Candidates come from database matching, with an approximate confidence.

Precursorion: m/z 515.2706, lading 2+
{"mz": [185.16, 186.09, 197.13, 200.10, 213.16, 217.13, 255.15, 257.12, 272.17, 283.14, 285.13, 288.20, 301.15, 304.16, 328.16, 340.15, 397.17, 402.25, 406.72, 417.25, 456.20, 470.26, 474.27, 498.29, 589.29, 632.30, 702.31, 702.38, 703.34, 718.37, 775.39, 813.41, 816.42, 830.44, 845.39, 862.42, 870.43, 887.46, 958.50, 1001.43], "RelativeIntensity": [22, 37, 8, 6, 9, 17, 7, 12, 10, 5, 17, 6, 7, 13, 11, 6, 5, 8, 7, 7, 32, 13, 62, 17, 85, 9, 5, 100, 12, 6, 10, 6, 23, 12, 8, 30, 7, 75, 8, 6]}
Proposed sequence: AAGQLDGLER, probability 99%
Modifications: none | Calculated monoisotopic mass: 1028.5251 Da | Precursor mass error: +1.5 ppm | Species: Chlorobaculum tepidum | Stretches of unproven order: E9-R10
Matched peaks: [(702.38, "y6"), (589.29, "y5"), (887.46, "y8"), (474.27, "y4"), (186.09, "int. GQ"), (304.16, "y2"), (257.12, "int. AGQ"), (830.44, "y7"), (328.16, "b4"), (958.50, "y9"), (870.43, "y8-NH3"), (406.72, "y7-H2O^2+"), (417.25, "y3"), (813.41, "y7-NH3"), (200.10, "b3")]

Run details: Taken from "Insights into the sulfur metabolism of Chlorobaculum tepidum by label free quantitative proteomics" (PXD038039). Material from Chlorobaculum tepidum TLS was analysed. Recorded for this sample: material: whole cell lysate; time: 40 hours post incubation. Proteins were proteolysed with trypsin. Ion dissociation was performed by HCD.